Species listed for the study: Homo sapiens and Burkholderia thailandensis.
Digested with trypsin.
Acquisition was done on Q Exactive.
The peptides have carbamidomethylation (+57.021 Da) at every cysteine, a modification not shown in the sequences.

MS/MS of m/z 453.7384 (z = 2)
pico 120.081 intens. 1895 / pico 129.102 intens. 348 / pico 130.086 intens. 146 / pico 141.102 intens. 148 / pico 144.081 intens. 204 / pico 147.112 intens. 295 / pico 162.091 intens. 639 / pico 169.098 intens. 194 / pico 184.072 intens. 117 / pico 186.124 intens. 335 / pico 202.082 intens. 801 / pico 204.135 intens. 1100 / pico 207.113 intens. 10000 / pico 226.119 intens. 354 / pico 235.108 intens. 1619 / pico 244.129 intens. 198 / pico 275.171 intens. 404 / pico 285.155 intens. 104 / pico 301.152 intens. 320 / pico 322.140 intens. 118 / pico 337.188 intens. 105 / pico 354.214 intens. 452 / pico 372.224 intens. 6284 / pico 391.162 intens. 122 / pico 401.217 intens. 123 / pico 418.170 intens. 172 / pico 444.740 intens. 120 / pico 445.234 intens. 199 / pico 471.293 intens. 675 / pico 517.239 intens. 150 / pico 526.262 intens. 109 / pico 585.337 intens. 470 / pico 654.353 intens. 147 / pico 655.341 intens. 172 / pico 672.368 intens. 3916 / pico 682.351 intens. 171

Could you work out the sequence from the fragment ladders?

Precursor (2+) at m/z 453.7384: neutral mass 905.462 Da.

Starting from water plus a proton (19.018), the y series reads from the C-terminus:
y1 147.112: +128.094 = K
y2 204.135: +57.023 = G
y3 275.171: +71.036 = A
y4 372.224: +97.053 = P
y5 471.293: +99.069 = V
y6 585.337: +114.044 = N
y7 672.368: +87.031 = S
From the last y ion up to MH+: 234.10 = maybe A + Y, or F + S, or H + P; order not shown

b series from the N-terminal end, starting value H+ (1.007):
b2 235.108: +234.101 = maybe A + Y, or F + S, or H + P; order not shown
b3 322.140: +87.032 = S

These singly charged ions give only part of the sequence: {234.101}SNVPAGK.

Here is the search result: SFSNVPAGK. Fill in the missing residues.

234.101 Da is SF, whose residues add up to 234.100.
The peptide's calculated mass is 905.461 Da.

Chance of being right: 99%
Fragment annotation:
mz,ion
207.113,a2
372.224,y4
672.368,y7
120.081,imm. F
235.108,b2
204.135,y2
202.082,int. SN
471.293,y5
585.337,y6
354.214,y4-18
275.171,y3
226.119,int. PAG
129.102,y1-18
186.124,y2-18
301.152,int. SNV
147.112,y1
169.098,int. PA
655.341,y7-17
418.170,b4-18
517.239,b5-18
141.102,int. PA-28
654.353,y7-18
130.086,y1-17
401.217,y8-18^2+
322.140,b3
184.072,int. SN-18